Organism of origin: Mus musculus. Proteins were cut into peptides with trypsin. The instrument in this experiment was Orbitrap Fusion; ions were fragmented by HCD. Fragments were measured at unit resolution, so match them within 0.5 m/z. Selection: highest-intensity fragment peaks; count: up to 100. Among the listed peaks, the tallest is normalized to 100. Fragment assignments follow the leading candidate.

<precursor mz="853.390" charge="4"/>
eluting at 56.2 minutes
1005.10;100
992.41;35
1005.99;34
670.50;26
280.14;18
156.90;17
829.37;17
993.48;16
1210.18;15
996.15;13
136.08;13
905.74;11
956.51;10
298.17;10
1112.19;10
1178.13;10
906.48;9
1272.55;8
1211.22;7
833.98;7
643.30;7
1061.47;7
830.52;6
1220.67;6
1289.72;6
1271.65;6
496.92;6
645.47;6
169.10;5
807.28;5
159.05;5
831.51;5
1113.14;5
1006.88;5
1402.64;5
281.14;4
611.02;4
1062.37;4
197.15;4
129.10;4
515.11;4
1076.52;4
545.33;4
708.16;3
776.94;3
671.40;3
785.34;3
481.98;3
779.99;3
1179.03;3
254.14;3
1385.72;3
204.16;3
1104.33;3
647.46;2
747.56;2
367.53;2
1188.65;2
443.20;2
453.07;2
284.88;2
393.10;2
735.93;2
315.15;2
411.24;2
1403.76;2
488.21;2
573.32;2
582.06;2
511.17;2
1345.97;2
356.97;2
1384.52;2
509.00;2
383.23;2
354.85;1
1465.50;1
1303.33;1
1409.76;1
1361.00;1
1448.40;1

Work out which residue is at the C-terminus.
Lysine, written K.

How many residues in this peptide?
The peptide has 38 residues.

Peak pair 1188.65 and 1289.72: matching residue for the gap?
Between the peaks lies a gap of 101.07, matching threonine (T), for which the residue mass is 101.05.

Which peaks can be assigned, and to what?
204.16 [y2+ +GK], 647.46 [y8+], 481.98 [y13++], 1076.52 [y15+ +GG], 1220.67 [y17+ +GS], 611.02 [y17++], 776.94 [y21++], 833.98 [y23++ +GG], 956.51 [y26++ +TGS], 1005.10 [y27++ +P], 670.50 [y27+++], 1112.19 [y29++ +TL], 1210.18 [y31++ +PV], 643.30 [b5+], 829.37 [b6+ +W], 992.41 [b7+ +Y], 496.92 [b7++], 545.33 [b8++ +P], 1188.65 [b9+ +V], 1289.72 [b10+ +T], 645.47 [b10++], 1402.64 [b11+ +L], 129.10 [y1-H2O+], 996.15 [y27-H2O++], 1271.65 [b10-H2O+], 1272.55 [b10-NH3+], 1385.72 [b11-NH3+], 905.74 [y12+ or y25++], 136.08 [imm(Y)], 159.05 [imm(W)], 993.48 [b7+ isotope], 1403.76 [b11+ isotope]

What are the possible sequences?
HFTEQWYPVTLPTGSGGSGGMGSGGGGGSGGGSGGKGK
Reliability: almost certain, 99%

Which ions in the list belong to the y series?
y2, y8, y13, y15, y17, y21, y23, y26, y27, y29 and y31.

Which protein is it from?
Ras/Rap GTPase-activating protein SynGAP (Syngap1, F6SEU4), residues 357 to 394.

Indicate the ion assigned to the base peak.
At m/z 1005.10 the ion is y27++, which denotes the last 27 residues (PTGSGGSGGMGSGGGGGSGGGSGGKGK), charge 2+.